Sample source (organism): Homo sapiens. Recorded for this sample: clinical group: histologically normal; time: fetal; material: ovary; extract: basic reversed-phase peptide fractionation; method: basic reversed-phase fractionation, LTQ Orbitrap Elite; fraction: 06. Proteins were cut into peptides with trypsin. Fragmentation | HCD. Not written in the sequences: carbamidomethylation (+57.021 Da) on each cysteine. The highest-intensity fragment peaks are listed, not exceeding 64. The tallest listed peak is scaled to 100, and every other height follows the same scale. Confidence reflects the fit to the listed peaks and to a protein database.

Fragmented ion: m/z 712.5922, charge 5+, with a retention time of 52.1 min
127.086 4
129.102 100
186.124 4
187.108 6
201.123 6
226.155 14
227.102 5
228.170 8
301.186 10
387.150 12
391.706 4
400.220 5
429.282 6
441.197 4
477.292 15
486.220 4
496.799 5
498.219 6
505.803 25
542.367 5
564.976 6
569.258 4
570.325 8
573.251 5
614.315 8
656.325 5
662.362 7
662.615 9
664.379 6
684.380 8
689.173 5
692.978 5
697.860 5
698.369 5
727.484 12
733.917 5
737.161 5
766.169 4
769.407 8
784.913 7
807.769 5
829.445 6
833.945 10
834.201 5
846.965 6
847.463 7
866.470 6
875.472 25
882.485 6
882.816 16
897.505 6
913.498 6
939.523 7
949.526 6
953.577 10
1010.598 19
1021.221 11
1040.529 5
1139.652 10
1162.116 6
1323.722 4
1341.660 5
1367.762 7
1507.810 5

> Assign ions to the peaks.
301.186 → y3 +GPK
429.282 → y4 +K
542.367 → y5 +L
727.484 → y7 +GK
953.577 → y9 +PE
477.292 → y9(2+)
1010.598 → y10 +G
505.803 → y10(2+)
1139.652 → y11 +E
570.325 → y11(2+)
1367.762 → y13 +DI
684.380 → y13(2+)
733.917 → y14(2+) +V
846.965 → y16(2+) +PE
564.976 → y16(3+)
875.472 → y17(2+) +G
939.523 → y18(2+) +K
664.379 → y19(3+) +L
807.769 → y23(3+)
1323.722 → y25(2+) +PK
882.816 → y25(3+)
949.526 → y27(3+) +SL
228.170 → b2 +VK
400.220 → b4 +GD
614.315 → b6 +VD
913.498 → b9 +VSL
784.913 → b15(2+)
698.369 → b20(3+)
129.102 → y1-H2O
226.155 → y2-H2O
496.799 → y10-H2O(2+)
866.470 → y17-H2O(2+)
391.706 → b8-H2O(2+)
186.124 → int. KG
187.108 → int. VS
201.123 → int. SL
227.102 → int. PE
387.150 → int. GDVD
441.197 → int. PEVD
656.325 → int. PKVESD
847.463 → y16(2+) 13C

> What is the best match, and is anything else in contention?
#1 VKGDVDVSLPKVESDLKGPEVDIEGPEGKLKGPK (near certain, 99%)

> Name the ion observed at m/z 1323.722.
Peak at m/z 1323.722, assigned y25(2+): the last 25 residues (PKVESDLKGPEVDIEGPEGKLKGPK), charge 2+.

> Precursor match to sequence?
The mass error is +1.5 ppm, as the calculated m/z is 712.5911.

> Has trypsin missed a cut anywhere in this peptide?
5, namely after K2, K11, K17, K29 and K31.

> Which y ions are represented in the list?
y3, y4, y5, y7, y9, y10, y11, y13, y14, y16, y17, y18, y19, y23, y25 and y27.